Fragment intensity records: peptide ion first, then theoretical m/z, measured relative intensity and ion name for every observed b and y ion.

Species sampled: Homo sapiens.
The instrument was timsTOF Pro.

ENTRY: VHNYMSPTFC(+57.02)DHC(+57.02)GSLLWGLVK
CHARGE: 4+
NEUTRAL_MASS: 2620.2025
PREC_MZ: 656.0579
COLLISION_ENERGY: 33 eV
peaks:
    [237.135, 49] b2
    [351.178, 45] b3
    [358.229, 100] y6++
    [415.187, 35] b7++
    [416.287, 24] y4
    [514.241, 80] b4
    [602.366, 62] y5
    [619.260, 13] b10++
    [645.281, 89] b5
    [692.856, 52] y12++
    [715.450, 48] y6
    [732.313, 35] b6
    [772.871, 49] y13++
    [828.534, 26] y7
    [846.405, 28] y14++
    [853.829, 39] b14++
    [897.345, 44] b15++
    [930.414, 25] b8
    [945.456, 60] y16++
    [972.588, 16] y9
    [1269.677, 25] y11
END

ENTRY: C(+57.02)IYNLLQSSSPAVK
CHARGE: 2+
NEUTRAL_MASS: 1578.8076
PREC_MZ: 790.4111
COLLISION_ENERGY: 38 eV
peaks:
    [274.122, 91] b2
    [414.271, 77] y4
    [437.185, 92] b3
    [501.303, 46] y5
    [551.228, 84] b4
    [588.335, 52] y6
    [664.312, 72] b5
    [675.367, 73] y7
    [777.396, 79] b6
    [803.426, 100] y8
    [916.510, 91] y9
    [1079.519, 21] b9
    [1143.637, 45] y11
    [1306.700, 37] y12
    [1334.641, 9] b12
END

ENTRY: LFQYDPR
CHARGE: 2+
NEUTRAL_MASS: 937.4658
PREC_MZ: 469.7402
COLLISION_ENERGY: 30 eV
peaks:
    [261.160, 79] b2
    [272.172, 90] y2
    [387.199, 70] y3
    [550.262, 31] y4
    [678.321, 100] y5
    [825.389, 81] y6
END

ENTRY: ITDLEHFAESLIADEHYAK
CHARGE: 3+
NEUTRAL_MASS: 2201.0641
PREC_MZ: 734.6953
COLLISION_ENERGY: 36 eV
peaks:
    [330.166, 67] b3
    [381.213, 79] y3
    [381.674, 60] y6++
    [473.735, 100] y8++
    [518.272, 83] y4
    [572.269, 71] b10++
    [647.315, 64] y5
    [709.352, 56] b6
    [762.342, 70] y6
    [833.379, 43] y7
    [927.457, 33] b8
    [936.960, 64] y16++
    [946.463, 76] y8
    [1044.997, 73] y18++
    [1143.532, 22] b10
    [1146.579, 37] y10
    [1256.616, 60] b11
    [1346.659, 7] y12
END

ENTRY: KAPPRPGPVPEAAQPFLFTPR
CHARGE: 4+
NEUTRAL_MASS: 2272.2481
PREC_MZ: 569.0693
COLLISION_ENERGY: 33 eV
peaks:
    [272.172, 54] y2
    [373.219, 78] y3
    [401.240, 29] b8++
    [439.250, 78] y7++
    [450.774, 78] b9++
    [503.279, 34] y8++
    [520.288, 77] y4
    [563.822, 61] b11++
    [599.341, 50] b12++
    [633.372, 52] y5
    [634.859, 39] b13++
    [698.888, 100] b14++
    [780.440, 29] y6
    [877.491, 66] b17++
    [877.493, 72] y7
    [900.541, 45] b9
    [1001.549, 43] b19++
    [1005.552, 32] y8
    [1126.637, 44] b11
END